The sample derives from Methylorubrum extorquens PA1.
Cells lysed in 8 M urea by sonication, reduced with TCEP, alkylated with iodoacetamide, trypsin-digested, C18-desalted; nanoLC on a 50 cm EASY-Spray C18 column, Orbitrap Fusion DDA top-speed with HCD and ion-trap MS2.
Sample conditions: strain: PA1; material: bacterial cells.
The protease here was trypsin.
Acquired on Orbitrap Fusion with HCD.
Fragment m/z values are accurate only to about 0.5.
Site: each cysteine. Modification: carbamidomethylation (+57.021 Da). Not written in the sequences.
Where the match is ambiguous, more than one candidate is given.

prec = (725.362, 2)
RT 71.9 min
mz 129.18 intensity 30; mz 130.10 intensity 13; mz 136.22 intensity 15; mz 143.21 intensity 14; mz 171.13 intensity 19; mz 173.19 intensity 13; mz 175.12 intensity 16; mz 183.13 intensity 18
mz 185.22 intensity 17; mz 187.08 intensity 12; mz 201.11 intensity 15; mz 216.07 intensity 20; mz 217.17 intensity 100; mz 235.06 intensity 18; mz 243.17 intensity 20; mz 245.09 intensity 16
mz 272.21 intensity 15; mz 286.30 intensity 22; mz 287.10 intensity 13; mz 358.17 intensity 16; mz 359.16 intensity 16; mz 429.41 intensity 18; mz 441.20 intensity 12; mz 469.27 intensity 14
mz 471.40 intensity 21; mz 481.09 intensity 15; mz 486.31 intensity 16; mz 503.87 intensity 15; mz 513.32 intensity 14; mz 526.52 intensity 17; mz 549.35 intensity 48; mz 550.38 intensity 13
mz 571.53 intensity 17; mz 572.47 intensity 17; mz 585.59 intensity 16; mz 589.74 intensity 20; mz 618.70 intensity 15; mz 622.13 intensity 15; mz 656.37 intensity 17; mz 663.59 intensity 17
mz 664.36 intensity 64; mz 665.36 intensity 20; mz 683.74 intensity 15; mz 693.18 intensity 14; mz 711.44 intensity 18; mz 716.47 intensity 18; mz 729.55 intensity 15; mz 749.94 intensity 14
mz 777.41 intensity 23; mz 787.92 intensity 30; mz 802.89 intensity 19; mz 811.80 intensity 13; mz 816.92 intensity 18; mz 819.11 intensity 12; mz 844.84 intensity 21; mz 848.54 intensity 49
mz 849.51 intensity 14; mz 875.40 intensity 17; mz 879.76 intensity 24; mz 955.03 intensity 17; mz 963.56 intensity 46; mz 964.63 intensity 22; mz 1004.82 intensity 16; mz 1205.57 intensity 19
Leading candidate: MINQDAIDLFNR (confidence 99%)
Modified residues: none
Molecular formula: C62H100N18O20S
Calculated monoisotopic mass: 1448.7082 Da
Matched intensity: 39%
Bond coverage: 8 of 11
Fragment ions:
175.12	y(1)
549.35	y(4)
664.36	y(5)
777.41	y(6)
848.54	y(7)
963.56	y(8)
1205.57	y(10)
245.09	b(2)
359.16	b(3)
469.27	b(4)-H2O
656.37	b(6)-NH3
217.17	a(2)
716.47	parent-H2O++
550.38	y(4) isotope
665.36	y(5) isotope
849.51	y(7) isotope
964.63	y(8) isotope